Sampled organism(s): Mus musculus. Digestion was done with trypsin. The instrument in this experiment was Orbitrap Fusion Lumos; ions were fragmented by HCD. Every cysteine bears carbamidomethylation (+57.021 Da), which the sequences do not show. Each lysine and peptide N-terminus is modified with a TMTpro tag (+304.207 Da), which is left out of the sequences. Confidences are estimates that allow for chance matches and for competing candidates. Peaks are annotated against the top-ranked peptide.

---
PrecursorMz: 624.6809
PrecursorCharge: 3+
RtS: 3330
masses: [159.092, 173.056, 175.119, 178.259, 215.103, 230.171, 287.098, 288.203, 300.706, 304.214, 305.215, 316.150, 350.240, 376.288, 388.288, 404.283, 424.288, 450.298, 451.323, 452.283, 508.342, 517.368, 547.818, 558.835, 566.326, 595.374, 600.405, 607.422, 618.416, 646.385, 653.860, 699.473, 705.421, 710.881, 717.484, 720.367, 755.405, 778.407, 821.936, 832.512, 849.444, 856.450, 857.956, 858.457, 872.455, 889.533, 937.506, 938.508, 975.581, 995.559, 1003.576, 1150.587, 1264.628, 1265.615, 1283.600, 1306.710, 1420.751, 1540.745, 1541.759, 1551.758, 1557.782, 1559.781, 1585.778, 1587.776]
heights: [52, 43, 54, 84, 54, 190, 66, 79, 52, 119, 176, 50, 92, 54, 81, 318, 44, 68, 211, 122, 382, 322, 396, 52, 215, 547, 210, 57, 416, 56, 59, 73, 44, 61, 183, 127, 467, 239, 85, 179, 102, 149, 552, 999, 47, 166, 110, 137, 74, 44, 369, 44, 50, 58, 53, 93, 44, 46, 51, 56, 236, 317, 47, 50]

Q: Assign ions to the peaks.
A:
159.092  W immonium
304.214  y2++
305.215  tag ion
424.288  a1
451.323  y1
452.283  b1
547.818  y6++
566.326  b2
607.422  y2
653.860  y8++
705.421  y3-NH3
710.881  y9++
778.407  b4
995.559  y5
1150.587  b7
1265.615  b8
1306.710  y8
1420.751  y9

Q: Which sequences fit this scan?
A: FNPDVSWDRK
Conf.: 99%

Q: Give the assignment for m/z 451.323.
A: The ion at m/z 451.323 is y1, corresponding to the last residue (K), charge 1+.